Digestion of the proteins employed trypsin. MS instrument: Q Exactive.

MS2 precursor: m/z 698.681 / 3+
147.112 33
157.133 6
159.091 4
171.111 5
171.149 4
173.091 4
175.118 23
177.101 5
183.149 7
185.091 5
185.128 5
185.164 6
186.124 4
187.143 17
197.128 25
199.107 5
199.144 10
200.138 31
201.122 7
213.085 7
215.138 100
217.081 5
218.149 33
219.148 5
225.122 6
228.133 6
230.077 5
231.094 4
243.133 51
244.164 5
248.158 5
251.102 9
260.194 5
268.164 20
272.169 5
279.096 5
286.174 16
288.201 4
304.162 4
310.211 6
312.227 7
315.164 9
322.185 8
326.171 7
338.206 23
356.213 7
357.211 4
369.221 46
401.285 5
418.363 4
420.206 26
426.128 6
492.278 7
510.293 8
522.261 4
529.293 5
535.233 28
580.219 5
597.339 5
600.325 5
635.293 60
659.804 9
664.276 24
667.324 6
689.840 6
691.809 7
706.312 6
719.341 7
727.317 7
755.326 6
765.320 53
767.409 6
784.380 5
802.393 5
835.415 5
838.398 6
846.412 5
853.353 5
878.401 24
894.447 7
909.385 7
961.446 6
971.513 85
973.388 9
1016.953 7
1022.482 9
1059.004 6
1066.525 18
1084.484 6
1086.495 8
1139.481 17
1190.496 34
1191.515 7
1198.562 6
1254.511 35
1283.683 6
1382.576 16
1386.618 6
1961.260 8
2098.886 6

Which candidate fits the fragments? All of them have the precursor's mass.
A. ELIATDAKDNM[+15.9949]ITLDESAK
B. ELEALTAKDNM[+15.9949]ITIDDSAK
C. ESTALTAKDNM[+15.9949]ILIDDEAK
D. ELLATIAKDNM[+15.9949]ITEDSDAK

The answer is D. b and y ions matched in the spectrum: 4 for A, 7 for B, 3 for C and 13 for D.

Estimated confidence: 0.99
Peak labels:
- 147.112: y1+
- 200.138: y2-H2O+
- 201.122: y2-NH3+
- 215.138: a2+
- 218.149: y2+
- 225.122: b2-H2O+
- 243.133: b2+
- 268.164: LAT-H2O internal
- 286.174: LAT internal
- 315.164: y3-H2O+
- 338.206: b3-H2O+
- 356.213: b3+
- 357.211: ATIA internal
- 420.206: y4+
- 510.293: b5-H2O+
- 535.233: y5+
- 659.804: y12-CH4SO++
- 664.276: y6+
- 691.809: y12++
- 727.317: y13++
- 765.320: y7+
- 878.401: y8+
- 961.446: y9-CH4SO+
- 1139.481: y10+
- 1254.511: y11+